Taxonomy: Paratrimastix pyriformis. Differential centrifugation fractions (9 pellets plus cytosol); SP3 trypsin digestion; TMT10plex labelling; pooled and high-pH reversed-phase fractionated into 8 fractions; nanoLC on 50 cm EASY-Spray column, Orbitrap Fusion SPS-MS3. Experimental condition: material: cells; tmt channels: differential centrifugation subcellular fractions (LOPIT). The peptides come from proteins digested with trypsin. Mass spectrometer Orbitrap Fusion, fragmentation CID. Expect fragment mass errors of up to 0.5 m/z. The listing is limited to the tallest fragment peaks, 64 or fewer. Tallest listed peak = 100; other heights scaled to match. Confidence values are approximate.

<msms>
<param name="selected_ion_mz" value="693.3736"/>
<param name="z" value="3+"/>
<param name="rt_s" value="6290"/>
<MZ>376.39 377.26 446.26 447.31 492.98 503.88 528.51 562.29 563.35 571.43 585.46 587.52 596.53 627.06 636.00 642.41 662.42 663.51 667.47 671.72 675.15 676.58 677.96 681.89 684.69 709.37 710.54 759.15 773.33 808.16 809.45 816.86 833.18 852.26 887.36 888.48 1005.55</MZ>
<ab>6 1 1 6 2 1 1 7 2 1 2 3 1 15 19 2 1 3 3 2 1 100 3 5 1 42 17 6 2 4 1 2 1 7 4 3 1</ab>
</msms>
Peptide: (+229.16)-NQVAMNPANTVFDAK(+229.16) (very strong)
Modifications: a TMT 6/10/11-plex tag on the N-terminus and a TMT 6/10/11-plex tag on K15
Monoisotopic mass: 2077.1032 Da
Mass error: -2.0 ppm
Backbone bonds with an ion: 7 of 14
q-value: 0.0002
From protein: Uncharacterized protein (PAPYR_829, A0ABQ8UW42)
Species: Paratrimastix pyriformis
Explained peaks: 676.58 = b11-H2O++, 709.37 = y4, 636.00 = b10++, 710.54 = y4 13C, 627.06 = b10-H2O++, 562.29 = y3, 376.39 = y1, 447.31 = y2, 759.15 = b12++, 887.36 = b6, 585.46 = b9++, 563.35 = y3 13C, 377.26 = y1 13C